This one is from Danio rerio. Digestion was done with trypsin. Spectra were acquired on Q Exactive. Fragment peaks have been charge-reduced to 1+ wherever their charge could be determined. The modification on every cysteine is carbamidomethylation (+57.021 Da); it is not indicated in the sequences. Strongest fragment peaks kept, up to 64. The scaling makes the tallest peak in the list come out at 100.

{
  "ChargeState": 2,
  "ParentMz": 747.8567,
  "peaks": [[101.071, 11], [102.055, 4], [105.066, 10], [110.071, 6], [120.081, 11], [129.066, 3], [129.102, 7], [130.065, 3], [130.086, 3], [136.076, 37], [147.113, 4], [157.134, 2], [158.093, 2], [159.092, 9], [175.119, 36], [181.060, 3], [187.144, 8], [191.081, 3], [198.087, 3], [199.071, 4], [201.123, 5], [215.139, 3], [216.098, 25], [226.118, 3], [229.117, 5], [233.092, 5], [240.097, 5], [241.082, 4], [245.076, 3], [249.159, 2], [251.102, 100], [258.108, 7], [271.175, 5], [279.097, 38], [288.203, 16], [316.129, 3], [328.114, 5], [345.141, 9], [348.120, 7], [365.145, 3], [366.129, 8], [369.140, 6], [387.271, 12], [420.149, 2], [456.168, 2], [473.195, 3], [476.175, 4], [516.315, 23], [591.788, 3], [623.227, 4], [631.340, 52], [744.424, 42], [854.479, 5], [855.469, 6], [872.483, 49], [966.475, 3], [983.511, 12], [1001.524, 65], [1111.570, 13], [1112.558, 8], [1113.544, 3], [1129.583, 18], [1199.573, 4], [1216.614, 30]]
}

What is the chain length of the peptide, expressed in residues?
The peptide has 12 residues.

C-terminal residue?
R = arginine.

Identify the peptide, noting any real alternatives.
DYSQEQIDEVLR, probability 99%

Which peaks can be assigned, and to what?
{"y1": 175.119, "y2": 288.203, "y3": 387.271, "y4": 516.315, "y5": 631.340, "y6": 744.424, "y7": 872.483, "y8": 1001.524, "y9": 1129.583, "y10": 1216.614, "b2": 279.097, "b3": 366.129, "b5": 623.227, "y1-NH3": 158.093, "y2-NH3": 271.175, "y7-H2O": 854.479, "y8-H2O": 983.511, "y9-H2O": 1111.570, "y9-NH3": 1112.558, "b3-H2O": 348.120, "b4-H2O": 476.175, "a2": 251.102, "internal-SQ-H2O": 198.087, "internal-ID-CO": 201.123, "internal-SQ": 216.098, "internal-ID": 229.117, "internal-QE-H2O": 240.097, "internal-DE": 245.076, "internal-QE": 258.108, "internal-SQE": 345.141, "internal-SQEQ": 473.195, "imm Q": 101.071, "imm E": 102.055, "imm Y": 136.076}